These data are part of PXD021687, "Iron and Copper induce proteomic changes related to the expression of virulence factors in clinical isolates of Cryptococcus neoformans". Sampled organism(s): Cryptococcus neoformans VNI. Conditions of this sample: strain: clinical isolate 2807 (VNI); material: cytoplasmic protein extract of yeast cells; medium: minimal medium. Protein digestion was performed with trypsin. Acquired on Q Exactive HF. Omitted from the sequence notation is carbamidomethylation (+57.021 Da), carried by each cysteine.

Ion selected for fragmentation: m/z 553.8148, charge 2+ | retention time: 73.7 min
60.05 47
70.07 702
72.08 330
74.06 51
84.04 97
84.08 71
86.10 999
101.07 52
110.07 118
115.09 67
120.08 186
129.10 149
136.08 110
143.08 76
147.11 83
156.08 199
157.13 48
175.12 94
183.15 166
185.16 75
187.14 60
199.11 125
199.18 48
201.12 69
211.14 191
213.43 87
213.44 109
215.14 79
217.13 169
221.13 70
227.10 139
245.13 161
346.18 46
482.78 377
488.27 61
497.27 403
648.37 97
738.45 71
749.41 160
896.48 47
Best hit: IPFTSSVSLR (99%)
PTMs: none; Molecular formula: C50H83N13O15; Monoisotopic mass: 1105.6132 Da; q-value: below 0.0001; Protein: PITH domain-containing protein (CNAG_02442, J9VLR2); Position in protein: 84-93; Order taken from the database: S5-L9
Explained peaks: imm. S at 60.05 | imm. P at 70.07 | imm. V at 72.08 | imm. T at 74.06 | imm. L/I at 86.10 | imm. F at 120.08 | y(1) at 175.12 | a(2) at 183.15 | internal-SL at 201.12 | b(2) at 211.14 | internal-PF-28 at 217.13 | internal-PF at 245.13 | internal-PFT at 346.18 | y(9)-18^2 at 488.27 | y(9)^2 at 497.27 | y(6) at 648.37 | y(7) at 749.41 | y(8) at 896.48